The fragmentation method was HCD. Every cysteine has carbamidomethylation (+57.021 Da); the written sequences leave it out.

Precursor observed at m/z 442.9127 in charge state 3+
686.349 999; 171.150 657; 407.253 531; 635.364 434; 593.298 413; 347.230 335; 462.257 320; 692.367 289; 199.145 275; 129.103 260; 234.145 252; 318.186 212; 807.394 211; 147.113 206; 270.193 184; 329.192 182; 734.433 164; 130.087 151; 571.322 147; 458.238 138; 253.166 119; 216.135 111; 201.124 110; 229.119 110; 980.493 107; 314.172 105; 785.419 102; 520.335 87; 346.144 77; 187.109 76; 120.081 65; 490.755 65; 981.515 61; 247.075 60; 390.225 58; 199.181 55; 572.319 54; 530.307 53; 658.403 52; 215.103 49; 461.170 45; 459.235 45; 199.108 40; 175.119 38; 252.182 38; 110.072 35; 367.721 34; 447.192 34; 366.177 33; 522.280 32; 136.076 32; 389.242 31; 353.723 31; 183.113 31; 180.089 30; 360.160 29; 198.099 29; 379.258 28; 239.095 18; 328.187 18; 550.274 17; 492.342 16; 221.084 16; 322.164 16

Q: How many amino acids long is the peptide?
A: Residues: 11.

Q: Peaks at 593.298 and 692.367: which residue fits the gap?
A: With a residue mass of 99.068, valine (V) matches the gap of 99.069.

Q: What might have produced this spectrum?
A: LRHLDVMDLSK
Probability: 0.99

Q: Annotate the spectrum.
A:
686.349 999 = none; 171.150 657 = none; 407.253 531 = b3; 635.364 434 = b5; 593.298 413 = y5; 347.230 335 = y3; 462.257 320 = y4; 692.367 289 = y6; 199.145 275 = none; 129.103 260 = y1-H2O; 234.145 252 = y2; 318.186 212 = b5++; 807.394 211 = y7; 147.113 206 = y1; 270.193 184 = b2; 329.192 182 = none; 734.433 164 = b6; 130.087 151 = y1-NH3; 571.322 147 = none; 458.238 138 = none; 253.166 119 = b2-NH3; 216.135 111 = y2-H2O; 201.124 110 = int(LS); 229.119 110 = int(LD); 980.493 107 = b8; 314.172 105 = none; 785.419 102 = none; 520.335 87 = b4; 346.144 77 = int(DVM); 187.109 76 = int(DV-CO); 120.081 65 = none; 490.755 65 = b8++; 981.515 61 = none; 247.075 60 = int(MD); 390.225 58 = b3-NH3; 199.181 55 = none; 572.319 54 = none; 530.307 53 = none; 658.403 52 = none; 215.103 49 = int(DV); 461.170 45 = int(DVMD); 459.235 45 = none; 199.108 40 = none; 175.119 38 = none; 252.182 38 = b2-H2O; 110.072 35 = immonium H; 367.721 34 = b6++; 447.192 34 = int(MDLS); 366.177 33 = int(HLD); 522.280 32 = int(RHLD); 136.076 32 = none; 389.242 31 = b3-H2O; 353.723 31 = none; 183.113 31 = int(LS-H2O); 180.089 30 = none; 360.160 29 = int(MDL); 198.099 29 = none; 379.258 28 = a3; 239.095 18 = none; 328.187 18 = int(LDV); 550.274 17 = none; 492.342 16 = a4; 221.084 16 = none; 322.164 16 = none

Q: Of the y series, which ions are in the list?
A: y1, y2, y3, y4, y5, y6 and y7.

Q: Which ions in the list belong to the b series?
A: b2, b3, b4, b5, b6 and b8.

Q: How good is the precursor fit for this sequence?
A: theoretical_mz=442.9115; error=+2.8 ppm.

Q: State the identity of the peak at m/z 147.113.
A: Peak m/z 147.113 -> y1: the last residue (K), charge 1+.